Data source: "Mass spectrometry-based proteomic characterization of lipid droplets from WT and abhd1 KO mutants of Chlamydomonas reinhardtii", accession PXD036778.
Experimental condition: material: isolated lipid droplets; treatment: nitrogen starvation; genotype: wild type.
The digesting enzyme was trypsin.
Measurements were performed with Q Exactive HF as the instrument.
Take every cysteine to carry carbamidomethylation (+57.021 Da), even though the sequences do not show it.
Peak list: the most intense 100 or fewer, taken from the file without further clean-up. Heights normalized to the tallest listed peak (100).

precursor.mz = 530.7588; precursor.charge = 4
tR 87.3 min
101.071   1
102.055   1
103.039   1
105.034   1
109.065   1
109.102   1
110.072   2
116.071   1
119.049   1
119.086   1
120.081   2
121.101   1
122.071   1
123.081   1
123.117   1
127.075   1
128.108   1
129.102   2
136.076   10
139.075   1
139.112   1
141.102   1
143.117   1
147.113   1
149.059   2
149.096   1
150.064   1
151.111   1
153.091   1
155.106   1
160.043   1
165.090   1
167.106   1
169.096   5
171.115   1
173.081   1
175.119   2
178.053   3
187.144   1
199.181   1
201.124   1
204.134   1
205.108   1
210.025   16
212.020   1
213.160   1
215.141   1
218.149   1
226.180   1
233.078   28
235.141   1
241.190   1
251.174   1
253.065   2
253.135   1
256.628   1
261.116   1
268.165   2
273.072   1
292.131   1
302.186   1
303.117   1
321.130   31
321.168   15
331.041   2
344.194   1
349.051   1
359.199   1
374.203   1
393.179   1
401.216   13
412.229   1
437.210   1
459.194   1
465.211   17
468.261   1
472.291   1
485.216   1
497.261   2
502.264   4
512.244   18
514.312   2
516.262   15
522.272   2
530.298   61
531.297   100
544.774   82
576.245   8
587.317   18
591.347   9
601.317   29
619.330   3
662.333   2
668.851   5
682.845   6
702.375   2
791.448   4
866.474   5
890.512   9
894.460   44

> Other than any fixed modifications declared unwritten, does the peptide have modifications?
Yes, modified as follows: oxidation on M15.

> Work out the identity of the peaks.
147.113 y1, 204.134 y2, 465.211 y5, 619.330 b4, 894.460 b6, 516.262 b7^2, 544.774 b8^2, 601.317 b9^2, 401.216 b9^3, 682.845 b10^2, 129.102 y1-H2O, 344.194 y4-CH4SO, 576.245 y6-NH3, 292.131 int(YQ), 101.071 imm Q, 110.072 imm H, 120.081 imm F, 136.076 imm Y

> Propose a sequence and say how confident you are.
RLWYFQHGLYYQGGM[Oxidation]GK [99%]

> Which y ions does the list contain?
y1, y2 and y5.